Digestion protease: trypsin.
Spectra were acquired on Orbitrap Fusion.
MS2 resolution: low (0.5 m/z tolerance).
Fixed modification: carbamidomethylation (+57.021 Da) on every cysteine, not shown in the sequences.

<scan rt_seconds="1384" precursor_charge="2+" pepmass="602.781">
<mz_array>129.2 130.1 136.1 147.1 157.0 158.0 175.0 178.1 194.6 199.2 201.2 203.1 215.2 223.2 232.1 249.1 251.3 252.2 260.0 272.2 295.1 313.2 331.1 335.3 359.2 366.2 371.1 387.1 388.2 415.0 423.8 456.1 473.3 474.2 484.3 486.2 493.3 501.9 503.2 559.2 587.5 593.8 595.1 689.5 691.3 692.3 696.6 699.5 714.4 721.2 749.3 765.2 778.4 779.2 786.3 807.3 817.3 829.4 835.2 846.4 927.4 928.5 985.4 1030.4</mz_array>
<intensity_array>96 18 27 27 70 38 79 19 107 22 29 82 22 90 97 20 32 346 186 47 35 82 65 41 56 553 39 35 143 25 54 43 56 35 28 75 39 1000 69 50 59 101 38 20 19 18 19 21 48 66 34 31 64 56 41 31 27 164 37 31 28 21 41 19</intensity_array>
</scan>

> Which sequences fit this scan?
  SDGVDLDDRGR	99%

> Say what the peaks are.
y3 388.2
y4 503.2
y6^2 366.2
y7 846.4
y7^2 423.8
y8^2 473.3
y9^2 501.9
b2 203.1
b3 260.0
b4 359.2
b5 474.2
b8 817.3
b10 1030.4
y1-H2O 157.0
y2-NH3 215.2
y3-NH3 371.1
y4-NH3 486.2
y6-NH3 714.4
y7-NH3 829.4
y8-H2O 927.4
y9-NH3 985.4
b5-H2O 456.1
a4 331.1
y2 or a3 232.1
precursor-H2O^2 593.8

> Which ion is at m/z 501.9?
At m/z 501.9: y9^2, corresponding to the last 9 residues (GVDLDDRGR), charge 2+.

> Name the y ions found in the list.
y3, y4, y6, y7, y8 and y9.

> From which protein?
Phosphoglycerate mutase family protein (MSMEG_4193, A0QZY4), residues 23 to 33.